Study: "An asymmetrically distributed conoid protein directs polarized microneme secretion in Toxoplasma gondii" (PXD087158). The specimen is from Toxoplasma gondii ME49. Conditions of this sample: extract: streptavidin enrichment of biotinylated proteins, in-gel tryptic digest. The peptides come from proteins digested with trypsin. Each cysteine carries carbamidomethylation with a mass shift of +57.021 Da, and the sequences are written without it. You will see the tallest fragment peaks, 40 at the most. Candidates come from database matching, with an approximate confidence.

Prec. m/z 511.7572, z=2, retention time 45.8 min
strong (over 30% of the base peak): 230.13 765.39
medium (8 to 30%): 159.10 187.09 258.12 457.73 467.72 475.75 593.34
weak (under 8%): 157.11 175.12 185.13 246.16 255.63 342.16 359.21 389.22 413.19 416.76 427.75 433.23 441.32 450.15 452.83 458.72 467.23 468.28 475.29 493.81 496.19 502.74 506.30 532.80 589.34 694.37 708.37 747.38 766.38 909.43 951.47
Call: AWGDSFIAR
Confidence: confident
Modified residues: none
Elemental formula: C47H67N13O13
Monoisotopic mass: 1021.4981 Da
Intensity explained: 58%
Backbone bonds with an ion: 6 of 8
Protein's organism: Toxoplasma gondii
Peaks accounted for:
mz,ion
175.12,y1
185.13,int(IA)
230.13,a2
246.16,y2
258.12,b2
467.23,y8-H2O^2+
467.72,y8-NH3^2+
593.34,y5
708.37,y6
747.38,y7-H2O
765.39,y7
951.47,y8